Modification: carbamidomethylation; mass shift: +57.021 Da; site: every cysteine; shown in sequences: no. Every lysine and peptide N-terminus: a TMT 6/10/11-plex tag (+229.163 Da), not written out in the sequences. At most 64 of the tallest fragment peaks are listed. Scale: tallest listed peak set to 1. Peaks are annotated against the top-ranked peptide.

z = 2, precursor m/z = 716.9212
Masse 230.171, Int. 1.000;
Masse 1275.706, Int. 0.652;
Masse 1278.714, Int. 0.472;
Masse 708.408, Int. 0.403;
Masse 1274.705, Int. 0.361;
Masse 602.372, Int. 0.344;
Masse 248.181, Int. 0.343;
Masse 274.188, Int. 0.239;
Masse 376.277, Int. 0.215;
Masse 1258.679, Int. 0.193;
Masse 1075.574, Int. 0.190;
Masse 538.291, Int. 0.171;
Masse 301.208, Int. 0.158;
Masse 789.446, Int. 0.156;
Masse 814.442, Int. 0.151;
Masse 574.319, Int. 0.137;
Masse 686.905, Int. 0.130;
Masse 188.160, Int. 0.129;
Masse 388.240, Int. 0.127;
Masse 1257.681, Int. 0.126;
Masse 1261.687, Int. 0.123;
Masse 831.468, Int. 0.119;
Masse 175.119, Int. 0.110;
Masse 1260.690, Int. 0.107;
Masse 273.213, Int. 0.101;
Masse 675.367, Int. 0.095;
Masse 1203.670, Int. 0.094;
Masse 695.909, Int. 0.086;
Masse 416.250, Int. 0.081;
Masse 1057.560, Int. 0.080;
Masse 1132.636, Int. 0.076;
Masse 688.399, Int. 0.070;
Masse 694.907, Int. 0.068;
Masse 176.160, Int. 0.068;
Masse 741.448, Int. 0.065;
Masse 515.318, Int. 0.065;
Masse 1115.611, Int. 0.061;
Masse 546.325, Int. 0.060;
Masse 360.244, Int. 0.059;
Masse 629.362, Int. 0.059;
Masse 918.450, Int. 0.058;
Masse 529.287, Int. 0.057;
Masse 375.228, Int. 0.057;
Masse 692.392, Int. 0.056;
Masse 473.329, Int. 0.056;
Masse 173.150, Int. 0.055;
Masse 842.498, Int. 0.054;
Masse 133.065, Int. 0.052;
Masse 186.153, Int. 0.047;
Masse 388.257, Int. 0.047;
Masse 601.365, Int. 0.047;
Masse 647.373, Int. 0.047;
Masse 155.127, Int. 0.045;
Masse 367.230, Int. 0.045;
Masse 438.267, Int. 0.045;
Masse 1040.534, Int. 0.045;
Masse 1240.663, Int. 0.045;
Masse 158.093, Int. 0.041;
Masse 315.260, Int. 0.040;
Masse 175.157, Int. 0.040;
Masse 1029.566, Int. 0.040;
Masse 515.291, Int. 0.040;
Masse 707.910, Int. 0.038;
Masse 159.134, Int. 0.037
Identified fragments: 230.171 is cleaved tag, 273.213 is a1+, 301.208 is b1+, 360.244 is a2+, 376.277 is y1+, 388.240 is b2+, 529.287 is b7++, 546.325 is a3+, 574.319 is b3+, 602.372 is y3+, 647.373 is a4+, 675.367 is b4+, 707.910 is prec-H2O++, 708.408 is prec-NH3++, 741.448 is y4-NH3+, 814.442 is b5-NH3+, 831.468 is b5+, 842.498 is y5-NH3+, 1029.566 is a7+, 1040.534 is b7-NH3+, 1057.560 is b7+, 1115.611 is y7-NH3+, 1132.636 is y7+
Proposed peptide: ASWTRPEK (high, 99%)
Mods: only the fixed ones | Precursor neutral mass: 1431.828 Da | Order taken from the database: P6-E7

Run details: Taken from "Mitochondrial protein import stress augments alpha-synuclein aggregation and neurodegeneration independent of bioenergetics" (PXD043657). Source species: Mus musculus. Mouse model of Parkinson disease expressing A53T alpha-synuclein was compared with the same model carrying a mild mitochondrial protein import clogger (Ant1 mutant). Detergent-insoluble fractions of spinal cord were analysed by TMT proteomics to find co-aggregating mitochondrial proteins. The sample: material: spinal cord, Triton X-100 insoluble fraction; extract: 0.5% Triton X-100 insoluble fraction. Protease: trypsin. The mass spectrometer was Orbitrap Fusion Lumos.